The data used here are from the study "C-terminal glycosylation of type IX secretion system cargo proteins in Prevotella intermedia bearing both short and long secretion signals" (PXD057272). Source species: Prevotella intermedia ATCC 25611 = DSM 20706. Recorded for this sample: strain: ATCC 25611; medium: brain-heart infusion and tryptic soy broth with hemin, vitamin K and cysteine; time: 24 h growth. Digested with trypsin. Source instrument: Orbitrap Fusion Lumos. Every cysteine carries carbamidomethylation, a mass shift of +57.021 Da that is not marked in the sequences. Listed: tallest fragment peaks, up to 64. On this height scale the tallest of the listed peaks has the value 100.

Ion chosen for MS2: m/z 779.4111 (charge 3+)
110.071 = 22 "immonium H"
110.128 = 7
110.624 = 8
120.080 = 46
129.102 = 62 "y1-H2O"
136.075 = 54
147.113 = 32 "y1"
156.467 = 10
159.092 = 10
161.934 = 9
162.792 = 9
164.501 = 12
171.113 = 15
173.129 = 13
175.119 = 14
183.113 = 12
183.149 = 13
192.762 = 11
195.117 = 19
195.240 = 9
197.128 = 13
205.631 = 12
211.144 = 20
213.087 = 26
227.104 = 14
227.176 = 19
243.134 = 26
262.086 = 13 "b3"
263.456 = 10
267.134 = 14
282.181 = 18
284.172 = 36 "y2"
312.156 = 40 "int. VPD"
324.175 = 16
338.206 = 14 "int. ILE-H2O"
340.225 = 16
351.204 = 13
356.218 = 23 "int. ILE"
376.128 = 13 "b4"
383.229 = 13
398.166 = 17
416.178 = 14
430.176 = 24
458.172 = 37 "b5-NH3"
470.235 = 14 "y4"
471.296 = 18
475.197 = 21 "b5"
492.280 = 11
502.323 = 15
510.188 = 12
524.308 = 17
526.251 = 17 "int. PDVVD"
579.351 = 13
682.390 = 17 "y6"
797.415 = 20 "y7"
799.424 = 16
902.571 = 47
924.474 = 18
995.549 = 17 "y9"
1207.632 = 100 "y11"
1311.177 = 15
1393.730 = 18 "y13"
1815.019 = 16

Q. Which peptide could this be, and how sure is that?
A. GGM[Oxidation]NVILEISVPDVVDVLADHK
Confidence: 0.99

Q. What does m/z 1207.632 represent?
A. What appears at m/z 1207.632 is y11, namely the last 11 residues (PDVVDVLADHK), charge 1+.

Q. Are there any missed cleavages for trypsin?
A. None present.

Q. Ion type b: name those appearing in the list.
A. b3, b4 and b5.